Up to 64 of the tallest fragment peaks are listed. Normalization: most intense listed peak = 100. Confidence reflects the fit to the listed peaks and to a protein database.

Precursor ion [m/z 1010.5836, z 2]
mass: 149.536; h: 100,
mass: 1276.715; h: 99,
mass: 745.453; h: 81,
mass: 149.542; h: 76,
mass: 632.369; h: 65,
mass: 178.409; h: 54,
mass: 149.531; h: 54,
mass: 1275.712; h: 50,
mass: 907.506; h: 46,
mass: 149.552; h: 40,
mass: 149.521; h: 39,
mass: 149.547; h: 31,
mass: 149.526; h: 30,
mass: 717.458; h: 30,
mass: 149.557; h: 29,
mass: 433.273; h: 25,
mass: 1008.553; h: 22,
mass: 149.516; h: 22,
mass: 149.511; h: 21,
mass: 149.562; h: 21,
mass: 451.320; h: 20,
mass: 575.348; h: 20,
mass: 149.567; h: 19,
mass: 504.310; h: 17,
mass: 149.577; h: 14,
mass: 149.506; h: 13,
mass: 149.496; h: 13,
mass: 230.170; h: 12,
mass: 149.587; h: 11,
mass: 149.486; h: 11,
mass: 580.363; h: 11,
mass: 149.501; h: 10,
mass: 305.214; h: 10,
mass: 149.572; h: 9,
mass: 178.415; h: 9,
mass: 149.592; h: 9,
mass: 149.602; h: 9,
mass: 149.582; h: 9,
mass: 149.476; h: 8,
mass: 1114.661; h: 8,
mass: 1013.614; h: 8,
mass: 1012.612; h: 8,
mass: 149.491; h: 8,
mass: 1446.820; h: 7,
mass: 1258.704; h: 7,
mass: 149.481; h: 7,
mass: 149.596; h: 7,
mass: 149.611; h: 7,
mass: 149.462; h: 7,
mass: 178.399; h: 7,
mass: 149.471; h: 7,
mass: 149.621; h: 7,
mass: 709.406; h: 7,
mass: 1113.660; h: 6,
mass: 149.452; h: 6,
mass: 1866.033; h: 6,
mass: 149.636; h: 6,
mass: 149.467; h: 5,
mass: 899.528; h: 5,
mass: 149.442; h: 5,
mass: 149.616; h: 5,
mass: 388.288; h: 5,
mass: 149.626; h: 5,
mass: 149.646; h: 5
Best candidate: [+304.2071]-QAAGIPGITPTEEK[+304.2071], 0.99
Modified residues: a TMTpro tag on the N-terminus and a TMTpro tag on K14
Molecular formula: C77[13C]14H152N18[15N]4O28
Monoisotopic mass: 2019.1498 Da
Error: +1.4 ppm
Matched intensity: 33%
Cleavages seen: 11 of 13
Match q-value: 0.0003
Precursor neutral mass: 2019.153 Da
Stretches of unproven order: P6-G7, P10-T11
Fragment matches:
mass: 149.536; h: 100; id: ?,
mass: 1276.715; h: 99; id: ?,
mass: 745.453; h: 81; id: b5,
mass: 149.542; h: 76; id: ?,
mass: 632.369; h: 65; id: b4,
mass: 178.409; h: 54; id: ?,
mass: 149.531; h: 54; id: ?,
mass: 1275.712; h: 50; id: y9,
mass: 907.506; h: 46; id: y5,
mass: 149.552; h: 40; id: ?,
mass: 149.521; h: 39; id: ?,
mass: 149.547; h: 31; id: ?,
mass: 149.526; h: 30; id: ?,
mass: 717.458; h: 30; id: a5,
mass: 149.557; h: 29; id: ?,
mass: 433.273; h: 25; id: b1,
mass: 1008.553; h: 22; id: y6,
mass: 149.516; h: 22; id: ?,
mass: 149.511; h: 21; id: ?,
mass: 149.562; h: 21; id: ?,
mass: 451.320; h: 20; id: y1,
mass: 575.348; h: 20; id: b3,
mass: 149.567; h: 19; id: ?,
mass: 504.310; h: 17; id: b2,
mass: 149.577; h: 14; id: ?,
mass: 149.506; h: 13; id: ?,
mass: 149.496; h: 13; id: ?,
mass: 230.170; h: 12; id: ?,
mass: 149.587; h: 11; id: ?,
mass: 149.486; h: 11; id: ?,
mass: 580.363; h: 11; id: y2,
mass: 149.501; h: 10; id: ?,
mass: 305.214; h: 10; id: cleaved tag,
mass: 149.572; h: 9; id: ?,
mass: 178.415; h: 9; id: ?,
mass: 149.592; h: 9; id: ?,
mass: 149.602; h: 9; id: ?,
mass: 149.582; h: 9; id: ?,
mass: 149.476; h: 8; id: ?,
mass: 1114.661; h: 8; id: b9 isotope,
mass: 1013.614; h: 8; id: b8 isotope,
mass: 1012.612; h: 8; id: b8,
mass: 149.491; h: 8; id: ?,
mass: 1446.820; h: 7; id: ?,
mass: 1258.704; h: 7; id: ?,
mass: 149.481; h: 7; id: ?,
mass: 149.596; h: 7; id: ?,
mass: 149.611; h: 7; id: ?,
mass: 149.462; h: 7; id: ?,
mass: 178.399; h: 7; id: ?,
mass: 149.471; h: 7; id: ?,
mass: 149.621; h: 7; id: ?,
mass: 709.406; h: 7; id: y3,
mass: 1113.660; h: 6; id: b9,
mass: 149.452; h: 6; id: ?,
mass: 1866.033; h: 6; id: ?,
mass: 149.636; h: 6; id: ?,
mass: 149.467; h: 5; id: ?,
mass: 899.528; h: 5; id: b7,
mass: 149.442; h: 5; id: ?,
mass: 149.616; h: 5; id: ?,
mass: 388.288; h: 5; id: ?,
mass: 149.626; h: 5; id: ?,
mass: 149.646; h: 5; id: ?

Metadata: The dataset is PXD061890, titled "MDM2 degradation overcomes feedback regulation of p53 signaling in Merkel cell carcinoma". Sample from Homo sapiens. The digesting enzyme was trypsin. Setup: Orbitrap Fusion Lumos, HCD.